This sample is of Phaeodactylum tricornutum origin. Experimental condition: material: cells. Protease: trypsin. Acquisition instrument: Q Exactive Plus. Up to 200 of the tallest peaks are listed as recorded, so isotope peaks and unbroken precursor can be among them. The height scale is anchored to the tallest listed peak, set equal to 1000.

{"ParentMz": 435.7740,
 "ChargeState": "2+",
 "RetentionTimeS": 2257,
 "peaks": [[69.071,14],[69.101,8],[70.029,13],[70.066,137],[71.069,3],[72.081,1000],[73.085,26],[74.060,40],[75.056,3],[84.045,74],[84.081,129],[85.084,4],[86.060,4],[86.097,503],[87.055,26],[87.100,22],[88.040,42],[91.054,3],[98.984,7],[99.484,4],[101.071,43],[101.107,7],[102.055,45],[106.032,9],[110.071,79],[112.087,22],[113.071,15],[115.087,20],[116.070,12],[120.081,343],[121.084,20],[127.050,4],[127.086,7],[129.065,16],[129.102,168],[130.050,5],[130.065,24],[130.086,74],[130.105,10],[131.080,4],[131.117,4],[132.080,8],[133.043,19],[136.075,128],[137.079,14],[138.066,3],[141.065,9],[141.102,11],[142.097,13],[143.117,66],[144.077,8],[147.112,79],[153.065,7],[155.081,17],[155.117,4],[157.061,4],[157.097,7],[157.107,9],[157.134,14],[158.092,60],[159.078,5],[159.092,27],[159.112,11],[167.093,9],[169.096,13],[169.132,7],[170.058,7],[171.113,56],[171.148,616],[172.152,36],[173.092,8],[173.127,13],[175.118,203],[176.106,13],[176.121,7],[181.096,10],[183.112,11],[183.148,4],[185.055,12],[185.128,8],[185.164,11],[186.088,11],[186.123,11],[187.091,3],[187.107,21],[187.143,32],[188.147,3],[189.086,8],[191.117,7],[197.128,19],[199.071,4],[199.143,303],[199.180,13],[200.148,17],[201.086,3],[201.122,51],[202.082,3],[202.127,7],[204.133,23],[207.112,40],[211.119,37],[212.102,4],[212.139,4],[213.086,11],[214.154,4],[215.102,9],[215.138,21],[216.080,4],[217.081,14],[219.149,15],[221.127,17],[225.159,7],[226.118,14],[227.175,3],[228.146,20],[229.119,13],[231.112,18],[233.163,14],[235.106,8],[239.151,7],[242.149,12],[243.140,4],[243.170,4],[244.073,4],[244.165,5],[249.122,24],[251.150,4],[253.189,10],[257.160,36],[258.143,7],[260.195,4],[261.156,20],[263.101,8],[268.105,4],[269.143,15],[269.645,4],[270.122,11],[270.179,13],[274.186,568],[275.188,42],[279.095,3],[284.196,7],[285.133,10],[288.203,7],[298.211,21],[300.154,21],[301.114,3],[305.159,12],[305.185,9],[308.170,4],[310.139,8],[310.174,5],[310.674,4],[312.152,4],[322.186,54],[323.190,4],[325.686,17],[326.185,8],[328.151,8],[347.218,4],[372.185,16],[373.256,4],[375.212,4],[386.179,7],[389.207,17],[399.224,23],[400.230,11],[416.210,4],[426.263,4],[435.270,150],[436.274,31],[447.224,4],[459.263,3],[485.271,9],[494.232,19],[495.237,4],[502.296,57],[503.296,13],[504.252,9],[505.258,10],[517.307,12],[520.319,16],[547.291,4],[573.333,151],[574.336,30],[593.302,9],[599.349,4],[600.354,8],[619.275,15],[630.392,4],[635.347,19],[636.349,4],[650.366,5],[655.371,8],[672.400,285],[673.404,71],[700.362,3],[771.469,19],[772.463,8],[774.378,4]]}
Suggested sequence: VVVALDVR
Confidence in the match: 99%
Chemical formula: C39H71N11O11; Mass error: -0.0 ppm; Explained intensity: 60%; Backbone bonds with an ion: 6 of 7; Taxon: Phaeodactylum tricornutum; Neutral mass: 869.533 Da; Order not shown by the fragments: L5-D6
Assigned peaks: immonium V (72.081); a2 (171.148); y2 (274.186); immonium L/I (86.097); b2 (199.143); y6 (672.400); y1 (175.118); y5 (573.333); y6 M+1 (673.404); internal VA-CO (143.117); y1-NH3 (158.092); y4 (502.296); internal VA (171.113); internal LD-CO (201.122); immonium D (88.040); y2 M+1 (275.188); a2 M+1 (172.152); y2-NH3 (257.160); y5 M+1 (574.336); immonium V M+1 (73.085); internal VALD (399.224); immonium L/I M+1 (87.100); immonium R-NH3 (112.087); internal DV-CO (187.107); b3 (298.211); internal ALD (300.154); y7 (771.469); b2 M+1 (200.148); y3-NH3 (372.185); internal AL-CO (157.134); internal VVA (270.179); internal LD (229.119); y4 M+1 (503.296); internal VALD M+1 (400.230); y4-NH3 (485.271); internal DV (215.102); y1-H2O (157.107); y6-NH3 (655.371); internal AL (185.128); internal VAL (284.196); y1 M+1 (176.121); internal LD-CO M+1 (202.127); y4-NH3++ (243.140)